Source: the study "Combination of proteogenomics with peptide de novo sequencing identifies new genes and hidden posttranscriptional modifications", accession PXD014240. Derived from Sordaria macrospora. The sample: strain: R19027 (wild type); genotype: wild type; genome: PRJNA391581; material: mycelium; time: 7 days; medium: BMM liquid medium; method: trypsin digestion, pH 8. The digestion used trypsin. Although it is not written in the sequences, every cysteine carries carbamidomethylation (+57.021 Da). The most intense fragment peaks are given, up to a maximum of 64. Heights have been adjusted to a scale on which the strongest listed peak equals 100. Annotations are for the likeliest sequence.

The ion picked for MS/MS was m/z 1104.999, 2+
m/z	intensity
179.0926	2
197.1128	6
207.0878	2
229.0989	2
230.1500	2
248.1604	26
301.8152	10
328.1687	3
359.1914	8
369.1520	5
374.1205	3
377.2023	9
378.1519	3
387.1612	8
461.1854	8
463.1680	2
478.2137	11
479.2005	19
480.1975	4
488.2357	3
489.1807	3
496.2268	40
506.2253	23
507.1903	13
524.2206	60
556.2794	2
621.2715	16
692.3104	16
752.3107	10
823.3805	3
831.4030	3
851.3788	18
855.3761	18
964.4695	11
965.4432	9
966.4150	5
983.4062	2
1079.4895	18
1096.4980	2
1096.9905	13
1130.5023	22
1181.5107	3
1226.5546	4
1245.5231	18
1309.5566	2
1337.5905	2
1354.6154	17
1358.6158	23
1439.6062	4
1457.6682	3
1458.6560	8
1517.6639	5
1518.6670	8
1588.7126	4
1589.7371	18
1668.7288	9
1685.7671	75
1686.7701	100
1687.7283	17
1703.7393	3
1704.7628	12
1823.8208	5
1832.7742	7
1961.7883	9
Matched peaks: 229.10 is int PM, 230.15 is y2-H2O, 248.16 is y2, 328.17 is int PMV, 359.19 is y3-H2O, 369.15 is b4-H2O, 374.12 is int DEE, 377.20 is y3, 387.16 is b4, 488.24 is y4-H2O, 496.23 is a5, 507.19 is b5-NH3, 524.22 is b5, 556.28 is int PMVID, 621.27 is b6, 692.31 is y6, 752.31 is b7, 823.38 is a8, 851.38 is b8, 855.38 is y7, 964.47 is b9, 966.42 is y8-NH3, 1079.49 is b10, 1130.50 is y9, 1226.55 is b11, 1245.52 is y10, 1337.59 is b12-NH3, 1354.62 is b12, 1358.62 is y11, 1457.67 is y12, 1517.66 is b13, 1518.67 is b13 isotope, 1588.71 is b14, 1668.73 is y14-NH3, 1685.77 is y14, 1686.77 is y14 isotope, 1703.74 is b15, 1832.77 is b16
Proposed peptide: NGNTHPMVIDFQYADEETK (confidence 99%)
Mods: none; Molecular formula: C95H141N25O34S; Matched intensity: 75%; Bond coverage: 14 of 18; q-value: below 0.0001; Organism: Sordaria macrospora; Observed mass: 2207.983 Da